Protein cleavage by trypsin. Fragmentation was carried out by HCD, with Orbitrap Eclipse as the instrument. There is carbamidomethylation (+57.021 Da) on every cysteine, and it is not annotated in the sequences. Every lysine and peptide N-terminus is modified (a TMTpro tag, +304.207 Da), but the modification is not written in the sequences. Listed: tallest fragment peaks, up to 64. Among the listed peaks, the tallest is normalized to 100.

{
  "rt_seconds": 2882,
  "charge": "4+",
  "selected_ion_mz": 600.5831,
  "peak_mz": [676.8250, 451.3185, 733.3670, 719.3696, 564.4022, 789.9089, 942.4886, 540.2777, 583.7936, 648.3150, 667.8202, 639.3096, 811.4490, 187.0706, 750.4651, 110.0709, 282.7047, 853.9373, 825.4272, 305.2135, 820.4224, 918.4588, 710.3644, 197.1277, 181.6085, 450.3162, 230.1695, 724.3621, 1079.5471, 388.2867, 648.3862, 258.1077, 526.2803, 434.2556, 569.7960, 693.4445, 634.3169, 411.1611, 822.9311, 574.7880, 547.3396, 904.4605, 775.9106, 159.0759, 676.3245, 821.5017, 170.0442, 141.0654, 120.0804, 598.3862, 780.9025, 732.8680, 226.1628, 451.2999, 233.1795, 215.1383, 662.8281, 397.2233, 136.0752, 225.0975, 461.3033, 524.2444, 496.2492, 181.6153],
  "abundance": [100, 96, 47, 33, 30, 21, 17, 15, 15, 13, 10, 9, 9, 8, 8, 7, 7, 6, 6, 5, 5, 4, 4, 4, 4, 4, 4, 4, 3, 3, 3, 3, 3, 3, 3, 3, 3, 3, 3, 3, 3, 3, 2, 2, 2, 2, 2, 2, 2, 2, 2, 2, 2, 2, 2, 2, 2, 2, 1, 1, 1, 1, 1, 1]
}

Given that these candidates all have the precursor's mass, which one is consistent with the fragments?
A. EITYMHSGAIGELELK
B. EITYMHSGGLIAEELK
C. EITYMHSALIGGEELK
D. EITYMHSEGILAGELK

D

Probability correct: 0.99
What each peak is:
451.3185  y1
226.1628  y1++
564.4022  y2
282.7047  y2++
693.4445  y3
750.4651  y4
821.5017  y5
434.2556  b1
547.3396  b2
648.3862  b3
811.4490  b4
942.4886  b5
1079.5471  b6
540.2777  b6++
583.7936  b7++
648.3150  b8++
676.8250  b9++
733.3670  b10++
789.9089  b11++
825.4272  b12++
853.9373  b13++
918.4588  b14++
574.7880  b7-H2O++
639.3096  b8-H2O++
667.8202  b9-H2O++
724.3621  b10-H2O++
780.9025  b11-H2O++
159.0759  int EG-CO
187.0706  int EG
197.1277  int IT-H2O
215.1383  int IT
225.0975  int HS
258.1077  int AGE
411.1611  int HSEG
110.0709  imm. H
136.0752  imm. Y
305.2135  whole tag